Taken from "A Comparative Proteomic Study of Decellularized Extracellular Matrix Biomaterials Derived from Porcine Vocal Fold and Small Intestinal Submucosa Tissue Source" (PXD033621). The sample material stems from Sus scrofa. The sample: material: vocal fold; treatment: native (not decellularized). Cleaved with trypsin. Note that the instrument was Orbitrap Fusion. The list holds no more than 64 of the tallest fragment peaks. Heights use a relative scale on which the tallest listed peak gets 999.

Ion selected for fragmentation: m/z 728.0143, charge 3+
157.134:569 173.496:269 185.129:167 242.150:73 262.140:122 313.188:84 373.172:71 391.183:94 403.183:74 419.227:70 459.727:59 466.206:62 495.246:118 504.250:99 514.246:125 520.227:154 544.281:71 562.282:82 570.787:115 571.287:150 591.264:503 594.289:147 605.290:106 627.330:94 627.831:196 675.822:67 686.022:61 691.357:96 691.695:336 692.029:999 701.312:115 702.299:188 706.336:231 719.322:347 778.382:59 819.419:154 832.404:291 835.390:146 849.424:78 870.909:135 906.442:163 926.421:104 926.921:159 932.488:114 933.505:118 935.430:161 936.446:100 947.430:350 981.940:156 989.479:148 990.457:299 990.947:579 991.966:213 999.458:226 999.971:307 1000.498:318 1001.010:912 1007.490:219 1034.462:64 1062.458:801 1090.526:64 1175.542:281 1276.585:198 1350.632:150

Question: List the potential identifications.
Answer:
1) ALQEAHQQTLDDLQAEEDK | very high

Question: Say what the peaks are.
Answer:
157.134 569 a2
173.496 269 n/a
185.129 167 b2
242.150 73 int(LQ)
262.140 122 y2
313.188 84 b3
373.172 71 y3-H2O
391.183 94 y3
403.183 74 n/a
419.227 70 n/a
459.727 59 n/a
466.206 62 int(QEAH)
495.246 118 n/a
504.250 99 b9++
514.246 125 n/a
520.227 154 y4
544.281 71 n/a
562.282 82 n/a
570.787 115 n/a
571.287 150 n/a
591.264 503 y5
594.289 147 n/a
605.290 106 n/a
627.330 94 n/a
627.831 196 n/a
675.822 67 b12++
686.022 61 n/a
691.357 96 n/a
691.695 336 n/a
692.029 999 n/a
701.312 115 y6-H2O
702.299 188 y6-NH3
706.336 231 n/a
719.322 347 y6
778.382 59 b7
819.419 154 n/a
832.404 291 y7
835.390 146 y14++
849.424 78 n/a
870.909 135 y15++
906.442 163 b8
926.421 104 y16-H2O++
926.921 159 y16-NH3++
932.488 114 n/a
933.505 118 n/a
935.430 161 y16++
936.446 100 n/a
947.430 350 y8
981.940 156 n/a
989.479 148 b9-H2O
990.457 299 b9-NH3
990.947 579 y17-NH3++
991.966 213 n/a
999.458 226 y17++
999.971 307 n/a
1000.498 318 n/a
1001.010 912 n/a
1007.490 219 b9
1034.462 64 n/a
1062.458 801 y9
1090.526 64 n/a
1175.542 281 y10
1276.585 198 y11
1350.632 150 b12

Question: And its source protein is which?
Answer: Myosin-2 (MYH2, Q9TV63), residues 1002 to 1020; it is shared, with other genes numbering 14.

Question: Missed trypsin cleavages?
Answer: Missed sites: 0.

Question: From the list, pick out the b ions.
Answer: b2, b3, b7, b8, b9 and b12.